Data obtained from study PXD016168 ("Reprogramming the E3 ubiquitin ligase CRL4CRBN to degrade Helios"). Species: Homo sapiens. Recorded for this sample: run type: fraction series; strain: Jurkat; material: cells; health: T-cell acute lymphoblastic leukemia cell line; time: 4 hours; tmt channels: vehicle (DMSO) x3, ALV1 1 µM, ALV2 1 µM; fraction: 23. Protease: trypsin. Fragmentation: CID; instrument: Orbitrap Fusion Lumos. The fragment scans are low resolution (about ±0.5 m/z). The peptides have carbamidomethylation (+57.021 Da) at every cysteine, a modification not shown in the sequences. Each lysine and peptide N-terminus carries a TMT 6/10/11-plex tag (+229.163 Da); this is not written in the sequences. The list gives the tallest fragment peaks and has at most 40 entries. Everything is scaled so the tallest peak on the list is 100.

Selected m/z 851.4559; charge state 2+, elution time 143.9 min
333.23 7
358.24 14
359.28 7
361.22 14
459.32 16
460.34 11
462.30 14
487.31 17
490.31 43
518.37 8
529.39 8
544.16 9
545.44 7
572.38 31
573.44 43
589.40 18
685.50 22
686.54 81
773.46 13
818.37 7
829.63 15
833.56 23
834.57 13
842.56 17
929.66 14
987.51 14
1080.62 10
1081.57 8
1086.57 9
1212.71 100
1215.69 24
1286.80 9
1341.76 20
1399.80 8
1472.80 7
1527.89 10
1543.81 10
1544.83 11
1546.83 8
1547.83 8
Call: MEPGETIVEALQR
Confidence in the match: near certain
Modifications: only the fixed ones
Elemental formula: C70[13C]4H125N18[15N]O24S
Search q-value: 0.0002
Observed mass: 1700.897 Da
Order not fixed by the main ion series: P3-E5, T6-I7
Annotated peaks:
| m/z | ion |
|---|---|
| 333.23 | a1 |
| 358.24 | y6++ |
| 361.22 | b1 |
| 462.30 | a2 |
| 487.31 | y4 |
| 490.31 | b2 |
| 773.46 | b5 |
| 842.56 | p-H2O++ |
| 929.66 | y8 |
| 987.51 | b7 |
| 1086.57 | b8 |
| 1212.71 | y11 |
| 1215.69 | b9 |
| 1286.80 | b10 |
| 1341.76 | y12 |
| 1399.80 | b11 |
| 1527.89 | b12 |